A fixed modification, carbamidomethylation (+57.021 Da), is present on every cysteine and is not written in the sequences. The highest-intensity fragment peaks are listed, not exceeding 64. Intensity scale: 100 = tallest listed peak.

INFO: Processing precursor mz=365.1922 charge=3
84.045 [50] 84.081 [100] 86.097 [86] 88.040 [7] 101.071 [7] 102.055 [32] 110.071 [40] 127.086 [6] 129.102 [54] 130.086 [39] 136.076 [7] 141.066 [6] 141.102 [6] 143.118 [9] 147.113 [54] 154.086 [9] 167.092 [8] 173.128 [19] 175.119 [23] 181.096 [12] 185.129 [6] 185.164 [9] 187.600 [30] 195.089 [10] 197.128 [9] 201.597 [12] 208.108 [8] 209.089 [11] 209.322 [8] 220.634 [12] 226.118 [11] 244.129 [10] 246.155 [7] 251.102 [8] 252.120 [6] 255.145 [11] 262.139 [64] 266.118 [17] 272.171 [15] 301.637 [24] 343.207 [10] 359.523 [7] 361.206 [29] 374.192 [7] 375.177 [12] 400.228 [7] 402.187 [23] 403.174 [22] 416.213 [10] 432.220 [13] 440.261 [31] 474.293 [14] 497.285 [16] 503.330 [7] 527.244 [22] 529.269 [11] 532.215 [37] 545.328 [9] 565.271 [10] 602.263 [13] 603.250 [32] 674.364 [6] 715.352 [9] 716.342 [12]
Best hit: QPGHEALVDK (0.99)
Mods: none; Formula: C47H76N14O16; Calculated monoisotopic mass: 1092.5564 Da; Mass error: -1.5 ppm; Matched intensity: 69%; Backbone bonds with an ion: 7 of 9; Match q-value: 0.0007; Source protein: Succinate--CoA ligase [ADP-forming] subunit beta (sucC, A0A9R0NRH5); Location: 218-227; Taxon: Amycolatopsis mediterranei; Neutral mass: 1092.555 Da; Residues the ladder does not order: Q1-P2, G3-H4
Peaks accounted for:
ion	m/z
immonium K-NH3	84.08
immonium L/I	86.10
y2	262.14
y1	147.11
y1-H2O	129.10
immonium E-H2O	84.05
immonium H	110.07
y1-NH3	130.09
b5-NH3	532.22
immonium E	102.06
b6-NH3	603.25
y3	361.21
b6-H2O++	301.64
b4-H2O	402.19
b4-NH3	403.17
y4	474.29
b6-H2O	602.26
b4-H2O++	201.60
b7-NH3	716.34
b2-NH3	209.09
a3	255.15
b2	226.12
int GH	195.09
y2-H2O	244.13
y5	545.33
b7-H2O	715.35
int GH-CO	167.09
b2-H2O	208.11
immonium D	88.04
a1	101.07
int AL	185.13
y6	674.36

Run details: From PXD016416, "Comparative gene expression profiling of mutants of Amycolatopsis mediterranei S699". The sample derives from Amycolatopsis mediterranei S699. Recorded for this sample: material: cells. The sample was digested using trypsin. MS used: Q Exactive.